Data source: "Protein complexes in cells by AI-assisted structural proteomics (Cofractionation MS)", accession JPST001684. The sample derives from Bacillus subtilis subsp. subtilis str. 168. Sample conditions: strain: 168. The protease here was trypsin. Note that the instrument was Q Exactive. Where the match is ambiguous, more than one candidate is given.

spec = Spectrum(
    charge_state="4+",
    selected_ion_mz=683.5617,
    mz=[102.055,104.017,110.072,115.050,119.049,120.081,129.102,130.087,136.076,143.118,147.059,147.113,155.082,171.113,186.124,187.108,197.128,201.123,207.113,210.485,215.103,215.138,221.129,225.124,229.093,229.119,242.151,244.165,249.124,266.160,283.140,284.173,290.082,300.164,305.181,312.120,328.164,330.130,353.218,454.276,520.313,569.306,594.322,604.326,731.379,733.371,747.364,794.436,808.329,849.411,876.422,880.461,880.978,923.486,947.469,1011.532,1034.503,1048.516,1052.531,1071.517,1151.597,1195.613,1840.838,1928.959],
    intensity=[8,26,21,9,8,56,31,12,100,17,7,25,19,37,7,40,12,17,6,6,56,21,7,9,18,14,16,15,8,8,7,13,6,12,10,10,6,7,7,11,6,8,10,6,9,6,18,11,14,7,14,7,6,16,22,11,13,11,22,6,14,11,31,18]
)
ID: GGNVEEAAYTGDGEHVNSDFLN[Deamidated]GLHK (0.90)
Modifications: deamidation on N22 | Molecular formula: C116H171N33O44 | Calculated monoisotopic mass: 2730.2158 Da | Precursor mass error: +0.7 ppm | Matched intensity: 38% | Backbone bonds with an ion: 8 of 25 | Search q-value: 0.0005 | Source protein: Leucine--tRNA ligase (leuS, P36430) | Order taken from the database: E5-Y9, T10-L21, G23-L24
Ions assigned: imm Y 136.076; imm F 120.081; y1-H2O 129.102; y17 1840.838; y1 147.113; imm H 110.072; b3 229.093; y13-NH3 2+ 747.364; y2 284.173; y1-NH3 130.087; y4 454.276; internal EEA-H2O 312.120; b2 115.050; y5 569.306; y2-H2O 266.160; imm E 102.055; internal EEA 330.130; b4 328.164